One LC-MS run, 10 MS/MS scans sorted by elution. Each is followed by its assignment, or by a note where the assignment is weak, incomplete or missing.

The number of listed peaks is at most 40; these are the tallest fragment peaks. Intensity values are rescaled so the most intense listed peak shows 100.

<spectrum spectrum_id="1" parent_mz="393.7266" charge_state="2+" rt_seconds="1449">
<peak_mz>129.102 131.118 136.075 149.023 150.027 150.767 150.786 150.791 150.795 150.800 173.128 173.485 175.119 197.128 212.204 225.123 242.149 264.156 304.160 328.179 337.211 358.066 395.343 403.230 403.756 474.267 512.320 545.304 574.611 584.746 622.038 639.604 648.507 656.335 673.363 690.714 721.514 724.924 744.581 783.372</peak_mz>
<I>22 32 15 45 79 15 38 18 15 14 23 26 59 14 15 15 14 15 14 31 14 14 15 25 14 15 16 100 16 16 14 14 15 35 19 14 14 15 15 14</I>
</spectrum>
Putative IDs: {"LQAAVER": "near certain, 98%"}
Cleavages seen: 6 of 6
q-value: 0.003
Organism: Chlamydomonas reinhardtii
Order not shown by the fragments: none
Identified fragments:
  175.119 y1
  304.160 y2
  403.230 y3
  474.267 y4
  545.304 y5
  673.363 y6
  242.149 b2
  656.335 y6-17
  328.179 y6-18^2
  225.123 b2-17

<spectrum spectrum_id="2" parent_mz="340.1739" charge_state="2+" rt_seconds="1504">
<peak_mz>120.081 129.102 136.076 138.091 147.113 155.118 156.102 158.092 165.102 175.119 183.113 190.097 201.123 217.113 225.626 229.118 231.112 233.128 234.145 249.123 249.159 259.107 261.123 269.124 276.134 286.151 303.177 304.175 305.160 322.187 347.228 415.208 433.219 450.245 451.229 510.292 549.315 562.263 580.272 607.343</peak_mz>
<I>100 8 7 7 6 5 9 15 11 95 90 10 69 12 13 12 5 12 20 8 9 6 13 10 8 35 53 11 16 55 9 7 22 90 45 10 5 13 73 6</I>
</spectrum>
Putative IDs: unknown

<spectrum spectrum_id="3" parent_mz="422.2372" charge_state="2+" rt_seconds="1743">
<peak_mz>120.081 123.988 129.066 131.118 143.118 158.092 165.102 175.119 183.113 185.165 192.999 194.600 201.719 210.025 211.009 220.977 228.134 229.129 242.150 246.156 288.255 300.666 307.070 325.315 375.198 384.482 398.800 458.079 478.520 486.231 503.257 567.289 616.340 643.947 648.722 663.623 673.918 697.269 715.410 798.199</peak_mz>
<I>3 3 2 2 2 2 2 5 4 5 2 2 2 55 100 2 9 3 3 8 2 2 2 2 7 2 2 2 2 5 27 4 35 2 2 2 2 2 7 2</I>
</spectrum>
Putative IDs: {"GAVLQEAR": "near certain, 98%"}
Cleavages seen: 6 of 7
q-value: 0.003
Organism: Chlamydomonas reinhardtii
Order not shown by the fragments: G1-A2
Identified fragments:
  175.119 y1
  246.156 y2
  375.198 y3
  503.257 y4
  616.340 y5
  715.410 y6
  129.066 b2
  228.134 b3
  158.092 y1-17
  229.129 y2-17
  486.231 y4-17

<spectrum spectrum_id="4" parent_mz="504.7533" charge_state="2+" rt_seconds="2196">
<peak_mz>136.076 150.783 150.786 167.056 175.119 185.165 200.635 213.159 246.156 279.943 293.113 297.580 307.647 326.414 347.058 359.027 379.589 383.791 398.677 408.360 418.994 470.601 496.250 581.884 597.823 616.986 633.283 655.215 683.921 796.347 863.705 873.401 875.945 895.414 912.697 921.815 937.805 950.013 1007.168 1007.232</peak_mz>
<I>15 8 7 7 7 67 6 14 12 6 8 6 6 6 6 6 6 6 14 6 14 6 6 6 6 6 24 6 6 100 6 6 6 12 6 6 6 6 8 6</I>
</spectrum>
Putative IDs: {"LVYEEEAR": "very likely, 85%"}
Cleavages seen: 5 of 7
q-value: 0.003
Order not shown by the fragments: none
Identified fragments:
  175.119 y1
  246.156 y2
  633.283 y5
  796.347 y6
  398.677 y6^2
  895.414 y7
  213.159 b2
  185.165 a2
  293.113 int. YE
  136.076 immonium Y

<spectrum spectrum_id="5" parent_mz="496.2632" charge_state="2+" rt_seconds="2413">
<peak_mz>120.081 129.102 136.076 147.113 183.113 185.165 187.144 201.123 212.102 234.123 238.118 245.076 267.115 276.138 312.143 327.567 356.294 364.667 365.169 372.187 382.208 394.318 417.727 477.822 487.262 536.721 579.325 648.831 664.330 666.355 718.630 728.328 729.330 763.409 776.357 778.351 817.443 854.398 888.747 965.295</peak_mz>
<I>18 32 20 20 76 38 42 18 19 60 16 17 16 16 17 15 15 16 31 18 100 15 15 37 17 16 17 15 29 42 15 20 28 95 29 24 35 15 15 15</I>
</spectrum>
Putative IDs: unidentified

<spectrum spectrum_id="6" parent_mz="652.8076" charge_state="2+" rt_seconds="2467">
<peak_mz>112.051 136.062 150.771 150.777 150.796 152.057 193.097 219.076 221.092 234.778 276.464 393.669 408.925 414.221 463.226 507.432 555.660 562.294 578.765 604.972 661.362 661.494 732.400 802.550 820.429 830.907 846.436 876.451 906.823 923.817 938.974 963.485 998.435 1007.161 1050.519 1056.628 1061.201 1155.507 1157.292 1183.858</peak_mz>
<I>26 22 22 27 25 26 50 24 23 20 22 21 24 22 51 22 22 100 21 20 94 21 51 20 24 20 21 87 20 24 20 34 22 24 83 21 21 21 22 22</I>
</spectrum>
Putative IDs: unidentified

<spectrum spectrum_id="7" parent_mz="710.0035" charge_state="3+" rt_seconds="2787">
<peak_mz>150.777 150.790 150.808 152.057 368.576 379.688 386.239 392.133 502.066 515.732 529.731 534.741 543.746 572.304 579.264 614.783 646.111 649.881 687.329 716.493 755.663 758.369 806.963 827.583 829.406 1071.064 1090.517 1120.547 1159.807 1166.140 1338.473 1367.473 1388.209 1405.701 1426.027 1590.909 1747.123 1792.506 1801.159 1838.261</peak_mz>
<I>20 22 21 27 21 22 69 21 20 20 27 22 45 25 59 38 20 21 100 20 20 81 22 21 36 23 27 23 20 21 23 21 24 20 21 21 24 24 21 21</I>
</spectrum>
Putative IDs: not identified

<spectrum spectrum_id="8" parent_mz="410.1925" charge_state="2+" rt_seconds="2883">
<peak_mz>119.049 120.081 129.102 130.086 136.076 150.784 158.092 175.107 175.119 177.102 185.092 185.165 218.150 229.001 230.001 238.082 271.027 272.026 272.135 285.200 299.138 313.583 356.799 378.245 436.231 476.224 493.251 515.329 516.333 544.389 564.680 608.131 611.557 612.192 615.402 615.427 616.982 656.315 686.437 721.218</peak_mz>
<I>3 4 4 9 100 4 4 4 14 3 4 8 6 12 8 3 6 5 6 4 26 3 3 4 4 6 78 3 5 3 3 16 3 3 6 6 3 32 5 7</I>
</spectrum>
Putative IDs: unassigned

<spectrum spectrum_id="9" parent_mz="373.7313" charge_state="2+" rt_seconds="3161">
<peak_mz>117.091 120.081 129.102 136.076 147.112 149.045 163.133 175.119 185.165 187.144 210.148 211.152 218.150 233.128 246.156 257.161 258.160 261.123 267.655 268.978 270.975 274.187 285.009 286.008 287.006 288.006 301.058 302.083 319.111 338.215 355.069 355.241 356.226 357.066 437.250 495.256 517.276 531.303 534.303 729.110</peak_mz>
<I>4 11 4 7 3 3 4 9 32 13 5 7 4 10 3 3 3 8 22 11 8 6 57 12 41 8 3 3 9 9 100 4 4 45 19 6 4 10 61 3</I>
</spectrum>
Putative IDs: no reliable match

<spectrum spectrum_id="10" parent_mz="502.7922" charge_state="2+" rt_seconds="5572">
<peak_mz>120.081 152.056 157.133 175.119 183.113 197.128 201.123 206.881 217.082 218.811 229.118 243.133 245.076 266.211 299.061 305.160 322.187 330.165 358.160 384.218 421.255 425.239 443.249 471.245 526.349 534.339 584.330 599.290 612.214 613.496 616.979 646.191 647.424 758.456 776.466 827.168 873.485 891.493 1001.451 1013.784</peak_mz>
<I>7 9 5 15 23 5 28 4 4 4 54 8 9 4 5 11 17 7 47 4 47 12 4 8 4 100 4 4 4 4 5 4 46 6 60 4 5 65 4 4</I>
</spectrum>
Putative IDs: unknown

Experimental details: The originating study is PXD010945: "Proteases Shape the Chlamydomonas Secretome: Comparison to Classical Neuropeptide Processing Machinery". Sampled organism(s): Chlamydomonas reinhardtii. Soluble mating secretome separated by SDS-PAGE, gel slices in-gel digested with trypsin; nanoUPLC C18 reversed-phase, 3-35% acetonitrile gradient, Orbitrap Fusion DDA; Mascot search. Sample conditions: material: soluble secretome of mating gametes; extract: SDS-PAGE gel slice, tryptic digest. Digestion: trypsin. What were the spectra measured on? Orbitrap Fusion.